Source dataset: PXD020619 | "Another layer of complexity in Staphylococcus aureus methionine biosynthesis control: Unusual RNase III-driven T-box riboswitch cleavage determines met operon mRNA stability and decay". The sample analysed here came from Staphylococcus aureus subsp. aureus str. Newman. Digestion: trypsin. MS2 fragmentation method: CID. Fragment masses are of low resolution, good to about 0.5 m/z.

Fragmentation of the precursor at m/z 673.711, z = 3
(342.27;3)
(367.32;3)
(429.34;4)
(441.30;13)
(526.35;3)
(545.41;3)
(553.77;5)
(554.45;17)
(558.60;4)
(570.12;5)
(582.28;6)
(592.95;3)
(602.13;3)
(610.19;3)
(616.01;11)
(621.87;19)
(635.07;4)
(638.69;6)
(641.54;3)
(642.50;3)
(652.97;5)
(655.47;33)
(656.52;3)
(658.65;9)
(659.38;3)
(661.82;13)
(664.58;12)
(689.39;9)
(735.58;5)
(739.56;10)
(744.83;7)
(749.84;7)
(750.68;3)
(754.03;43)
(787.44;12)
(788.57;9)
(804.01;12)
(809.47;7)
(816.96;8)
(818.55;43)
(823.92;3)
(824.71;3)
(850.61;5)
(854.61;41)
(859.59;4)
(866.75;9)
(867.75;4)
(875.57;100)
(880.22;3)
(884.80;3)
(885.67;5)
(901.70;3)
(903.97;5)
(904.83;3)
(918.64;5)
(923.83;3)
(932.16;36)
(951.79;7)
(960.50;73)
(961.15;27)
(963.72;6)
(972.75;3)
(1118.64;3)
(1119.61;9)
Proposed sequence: VGLNEETLSILDTEITK[Label:13C(6)15N(2)]K[Label:13C(6)15N(2)]
Probability correct: 99%
Modified residues: a heavy SILAC label on K17 and a heavy SILAC label on K18
Elemental formula: C75[13C]12H151N17[15N]4O32
Calculated monoisotopic mass: 2018.1118 Da
Explained intensity: 47%
Bonds covered: 9 of 17
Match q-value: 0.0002
Source protein: HPr kinase/phosphorylase (hprK, A6QF68)
Protein positions: 242-259
Organism: Staphylococcus aureus
Order taken from the database: T7-I10, T13-K18
Marked peaks:
621.87  y16+++
689.39  y12++
735.58  y6
754.03  y13++
818.55  y14++
850.61  y7
866.75  y15-H2O++
875.57  y15++
932.16  y16++
960.50  y17++
963.72  y8